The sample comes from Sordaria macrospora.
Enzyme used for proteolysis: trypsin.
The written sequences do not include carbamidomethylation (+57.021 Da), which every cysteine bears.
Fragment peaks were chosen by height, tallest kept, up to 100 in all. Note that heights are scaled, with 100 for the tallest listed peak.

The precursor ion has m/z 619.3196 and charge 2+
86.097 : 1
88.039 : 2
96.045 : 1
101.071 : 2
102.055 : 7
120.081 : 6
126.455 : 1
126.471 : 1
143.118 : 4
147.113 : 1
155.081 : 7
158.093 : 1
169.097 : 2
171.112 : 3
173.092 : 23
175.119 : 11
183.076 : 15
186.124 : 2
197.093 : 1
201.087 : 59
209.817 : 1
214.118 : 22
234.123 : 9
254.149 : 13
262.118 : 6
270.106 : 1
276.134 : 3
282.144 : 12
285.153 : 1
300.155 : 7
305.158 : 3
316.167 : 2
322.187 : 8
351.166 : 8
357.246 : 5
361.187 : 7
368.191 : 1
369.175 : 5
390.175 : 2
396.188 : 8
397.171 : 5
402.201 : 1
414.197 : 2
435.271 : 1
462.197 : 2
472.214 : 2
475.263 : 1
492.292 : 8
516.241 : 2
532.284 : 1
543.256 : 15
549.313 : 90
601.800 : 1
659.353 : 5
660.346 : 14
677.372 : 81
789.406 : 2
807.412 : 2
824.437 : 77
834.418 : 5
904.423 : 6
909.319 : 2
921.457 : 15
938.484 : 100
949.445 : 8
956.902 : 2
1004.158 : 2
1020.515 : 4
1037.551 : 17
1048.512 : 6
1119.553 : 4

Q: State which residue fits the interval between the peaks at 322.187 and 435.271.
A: A residue mass of 113.084, that of leucine or isoleucine (L/I), matches the observed gap of 113.084.

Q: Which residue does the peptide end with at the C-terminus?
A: Arginine (R)

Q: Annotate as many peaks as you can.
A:
y1 +R 175.12
y2 +F 322.19
y3 +L 435.27
y4 +G 492.29
y5 +G 549.31
y6 +Q 677.37
y7 +F 824.44
y8 +N 938.48
y9 +V 1037.55
b2 +EA 201.09
b3 +V 300.16
b4 +N 414.20
y1-17 158.09
y2-17 305.16
y4-17 475.26
y5-17 532.28
y6-17 660.35
y7-17 807.41
y8-17 921.46
y9-17 1020.52
b2-18 183.08
b3-18 282.14
b4-18 396.19
b4-17 397.17
b5-18 543.26
a1 102.06
a2 173.09
int AV-28 143.12
int AV 171.11
int VN-28 186.12
int VN 214.12
int NF-28 234.12
int NF 262.12
int FQ 276.13
int AVN 285.15
int VNF 361.19
int NFQ 390.18
immonium L/I 86.10
immonium Q 101.07
immonium F 120.08

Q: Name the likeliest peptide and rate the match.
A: EAVNFQGGLFR
Confidence: firm, 99%

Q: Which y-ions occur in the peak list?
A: y1, y2, y3, y4, y5, y6, y7, y8 and y9.

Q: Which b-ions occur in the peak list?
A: b2, b3 and b4.

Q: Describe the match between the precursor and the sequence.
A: Calculated m/z: 619.3198; error: -0.4 ppm.

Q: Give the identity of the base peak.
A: Peak at m/z 938.484, assigned y8: the last 8 residues (NFQGGLFR), charge 1+.